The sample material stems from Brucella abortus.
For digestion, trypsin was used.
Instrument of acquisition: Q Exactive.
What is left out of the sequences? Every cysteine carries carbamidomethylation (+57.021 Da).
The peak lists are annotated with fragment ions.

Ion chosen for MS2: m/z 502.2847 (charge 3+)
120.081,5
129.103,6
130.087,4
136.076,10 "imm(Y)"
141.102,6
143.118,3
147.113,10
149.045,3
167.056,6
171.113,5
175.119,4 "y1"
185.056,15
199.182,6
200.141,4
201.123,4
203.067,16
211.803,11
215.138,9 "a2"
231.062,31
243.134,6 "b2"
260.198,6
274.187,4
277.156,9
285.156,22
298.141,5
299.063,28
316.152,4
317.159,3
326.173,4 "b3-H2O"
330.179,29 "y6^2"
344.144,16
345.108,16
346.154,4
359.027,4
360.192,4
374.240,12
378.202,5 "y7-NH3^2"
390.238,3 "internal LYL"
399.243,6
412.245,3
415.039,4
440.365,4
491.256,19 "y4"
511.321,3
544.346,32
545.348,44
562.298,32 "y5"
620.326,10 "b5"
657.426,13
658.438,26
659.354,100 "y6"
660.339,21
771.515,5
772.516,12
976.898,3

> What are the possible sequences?
LETLYLLPASQTR - 99%
Likely co-fragmented peptide: DDLLGINLK, 2+, precursor 500.79. Ions: y1 147.113, b2 231.062, y2 260.198, b3 344.144, y3 374.240, y5 544.346, y6 657.426